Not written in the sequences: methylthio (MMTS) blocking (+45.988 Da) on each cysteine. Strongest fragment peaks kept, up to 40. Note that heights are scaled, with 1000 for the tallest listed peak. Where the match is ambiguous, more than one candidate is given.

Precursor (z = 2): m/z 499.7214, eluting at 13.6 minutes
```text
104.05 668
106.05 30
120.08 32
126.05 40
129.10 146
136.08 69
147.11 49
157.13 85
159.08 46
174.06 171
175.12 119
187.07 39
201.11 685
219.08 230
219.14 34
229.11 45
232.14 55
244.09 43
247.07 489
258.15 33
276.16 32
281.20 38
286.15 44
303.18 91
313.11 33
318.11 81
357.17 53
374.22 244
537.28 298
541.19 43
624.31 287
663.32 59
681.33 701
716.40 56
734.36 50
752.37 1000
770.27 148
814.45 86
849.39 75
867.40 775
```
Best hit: MDAGSYAAGR (prob. 99%)
PTMs: none; Precursor error: -0.5 ppm; Matched intensity: 75%; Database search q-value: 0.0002; Source protein: Glutathione S-transferase A (EOD39_11573, A0A662YS98); Protein positions: 207-216
Assignments: 104.05 Imm-M, 136.08 Imm-Y, 159.08 DA-CO internal, 175.12 y1, 187.07 DA internal, 219.08 a2, 232.14 y2, 244.09 DAG internal, 247.07 b2, 286.15 y3-NH3, 303.18 y3, 318.11 b3, 374.22 y4, 537.28 y5, 624.31 y6, 663.32 y7-H2O, 681.33 y7, 734.36 y8-H2O, 752.37 y8, 849.39 y9-H2O, 867.40 y9

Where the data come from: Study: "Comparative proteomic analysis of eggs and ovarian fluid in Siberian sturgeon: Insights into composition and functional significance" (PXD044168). Sample organism: Acipenser baerii. The protein sample was treated with trypsin for digestion. Instrument for these spectra: Orbitrap Exploris 480.